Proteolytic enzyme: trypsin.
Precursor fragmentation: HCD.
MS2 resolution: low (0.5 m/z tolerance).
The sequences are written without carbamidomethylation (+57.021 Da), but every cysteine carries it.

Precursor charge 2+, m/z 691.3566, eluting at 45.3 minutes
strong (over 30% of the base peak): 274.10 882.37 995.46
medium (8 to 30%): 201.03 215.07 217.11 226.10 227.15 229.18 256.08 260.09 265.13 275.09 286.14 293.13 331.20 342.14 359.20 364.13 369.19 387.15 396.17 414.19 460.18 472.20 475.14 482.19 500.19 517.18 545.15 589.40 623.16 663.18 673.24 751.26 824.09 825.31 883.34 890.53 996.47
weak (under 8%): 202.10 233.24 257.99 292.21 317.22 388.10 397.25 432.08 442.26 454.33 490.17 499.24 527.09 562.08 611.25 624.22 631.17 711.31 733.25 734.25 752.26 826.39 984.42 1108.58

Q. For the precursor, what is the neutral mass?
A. The m/z less the proton mass (1.00728), all multiplied by 2, is 1380.699 Da.

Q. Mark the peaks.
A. 260.09 is y2; 331.20 is y3; 460.18 is y4; 623.16 is y5; 751.26 is y6; 882.37 is y7; 995.46 is y8; 1108.58 is y9; 274.10 is b3; 387.15 is b4; 500.19 is b5; 631.17 is b6; 442.26 is y4-H2O; 733.25 is y6-H2O; 734.25 is y6-NH3; 256.08 is b3-H2O; 369.19 is b4-H2O; 482.19 is b5-H2O; 359.20 is a4; 472.20 is a5; 388.10 is b4 M+1; 624.22 is y5 M+1; 752.26 is y6 M+1; 883.34 is y7 M+1; 996.47 is y8 M+1

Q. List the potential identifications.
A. TGDLLMQYEALK
Chance of being right: 0.99
Close rivals: n/a

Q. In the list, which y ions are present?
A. y2, y3, y4, y5, y6, y7, y8 and y9.

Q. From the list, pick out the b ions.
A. b3, b4, b5 and b6.

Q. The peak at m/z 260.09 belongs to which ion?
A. m/z: 260.09 | Ion: y2 | Description: the last 2 residues (LK), charge 1+